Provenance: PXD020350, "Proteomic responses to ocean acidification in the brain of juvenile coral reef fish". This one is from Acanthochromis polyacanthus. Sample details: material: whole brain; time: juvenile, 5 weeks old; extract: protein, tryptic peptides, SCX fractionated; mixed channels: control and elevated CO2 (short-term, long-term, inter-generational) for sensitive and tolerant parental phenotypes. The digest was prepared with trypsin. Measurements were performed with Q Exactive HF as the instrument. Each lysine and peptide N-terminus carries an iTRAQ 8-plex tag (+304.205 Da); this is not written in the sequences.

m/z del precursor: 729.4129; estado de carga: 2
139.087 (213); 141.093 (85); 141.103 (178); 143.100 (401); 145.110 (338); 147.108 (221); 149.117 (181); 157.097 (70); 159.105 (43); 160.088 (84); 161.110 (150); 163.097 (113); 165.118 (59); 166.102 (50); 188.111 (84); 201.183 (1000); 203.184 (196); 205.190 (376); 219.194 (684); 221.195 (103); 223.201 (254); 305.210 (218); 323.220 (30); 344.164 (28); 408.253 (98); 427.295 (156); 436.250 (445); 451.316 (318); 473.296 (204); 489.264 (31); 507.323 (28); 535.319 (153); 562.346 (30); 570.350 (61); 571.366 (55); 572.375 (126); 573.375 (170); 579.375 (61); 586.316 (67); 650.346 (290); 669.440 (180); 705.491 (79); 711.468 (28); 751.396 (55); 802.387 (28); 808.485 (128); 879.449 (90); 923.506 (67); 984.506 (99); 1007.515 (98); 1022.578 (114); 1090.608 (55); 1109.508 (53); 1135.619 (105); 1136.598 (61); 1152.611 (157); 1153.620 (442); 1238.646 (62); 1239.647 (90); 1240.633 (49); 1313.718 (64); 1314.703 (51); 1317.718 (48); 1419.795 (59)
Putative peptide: MVDTQQK - confident
Bond coverage: 6 of 6 | Neutral mass: 1456.811 Da | Residues whose order the peaks leave open: none
Annotated peaks:
139.087 (213) = ?; 141.093 (85) = ?; 141.103 (178) = ?; 143.100 (401) = ?; 145.110 (338) = ?; 147.108 (221) = ?; 149.117 (181) = ?; 157.097 (70) = ?; 159.105 (43) = ?; 160.088 (84) = ?; 161.110 (150) = ?; 163.097 (113) = ?; 165.118 (59) = ?; 166.102 (50) = ?; 188.111 (84) = ?; 201.183 (1000) = ?; 203.184 (196) = ?; 205.190 (376) = ?; 219.194 (684) = ?; 221.195 (103) = ?; 223.201 (254) = ?; 305.210 (218) = intact tag; 323.220 (30) = ?; 344.164 (28) = ?; 408.253 (98) = a1; 427.295 (156) = ?; 436.250 (445) = b1; 451.316 (318) = y1; 473.296 (204) = ?; 489.264 (31) = ?; 507.323 (28) = a2; 535.319 (153) = b2; 562.346 (30) = y2-NH3; 570.350 (61) = ?; 571.366 (55) = ?; 572.375 (126) = ?; 573.375 (170) = ?; 579.375 (61) = y2; 586.316 (67) = ?; 650.346 (290) = b3; 669.440 (180) = ?; 705.491 (79) = ?; 711.468 (28) = ?; 751.396 (55) = b4; 802.387 (28) = ?; 808.485 (128) = y4; 879.449 (90) = b5; 923.506 (67) = y5; 984.506 (99) = ?; 1007.515 (98) = b6; 1022.578 (114) = y6; 1090.608 (55) = ?; 1109.508 (53) = ?; 1135.619 (105) = ?; 1136.598 (61) = ?; 1152.611 (157) = ?; 1153.620 (442) = ?; 1238.646 (62) = ?; 1239.647 (90) = ?; 1240.633 (49) = ?; 1313.718 (64) = ?; 1314.703 (51) = ?; 1317.718 (48) = ?; 1419.795 (59) = ?